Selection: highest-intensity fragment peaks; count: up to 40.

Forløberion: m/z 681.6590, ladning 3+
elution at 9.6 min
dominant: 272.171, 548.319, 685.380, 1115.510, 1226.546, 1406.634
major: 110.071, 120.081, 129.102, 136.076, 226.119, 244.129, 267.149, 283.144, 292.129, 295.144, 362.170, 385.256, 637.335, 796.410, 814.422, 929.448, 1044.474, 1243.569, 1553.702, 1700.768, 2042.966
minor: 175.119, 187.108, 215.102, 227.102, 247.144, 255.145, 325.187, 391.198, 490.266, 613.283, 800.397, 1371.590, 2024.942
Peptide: KDVFFYQADDEHYIPR (0.99)
Chemical formula: C95H131N23O28 | Monoisotopic mass: 2041.9534 Da | Intensity explained: 92% | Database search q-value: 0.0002 | Observed mass: 2041.955 Da | Stretches of unproven order: K1-D2
Assignments: 110.071 -> Imm-H, 120.081 -> Imm-F, 136.076 -> Imm-Y, 175.119 -> y1+, 187.108 -> int DV-CO, 215.102 -> int DV, 226.119 -> b2-H2O+, 227.102 -> b2-NH3+, 244.129 -> b2+, 247.144 -> int VF, 255.145 -> y2-NH3+, 267.149 -> int FF-CO, 272.171 -> y2+, 292.129 -> int YQ, 295.144 -> int FF, 325.187 -> b3-H2O+, 362.170 -> int DVF, 385.256 -> y3+, 490.266 -> b4+, 548.319 -> y4+, 613.283 -> y10-H2O++, 637.335 -> b5+, 685.380 -> y5+, 796.410 -> y6-H2O+, 800.397 -> b6+, 814.422 -> y6+, 929.448 -> y7+, 1044.474 -> y8+, 1115.510 -> y9+, 1226.546 -> y10-NH3+, 1243.569 -> y10+, 1406.634 -> y11+, 1553.702 -> y12+, 1700.768 -> y13+, 2042.966 -> prec+

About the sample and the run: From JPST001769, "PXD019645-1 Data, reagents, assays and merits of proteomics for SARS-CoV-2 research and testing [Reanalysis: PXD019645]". Digestion: trypsin. Mass spectrometer: Orbitrap Fusion Lumos.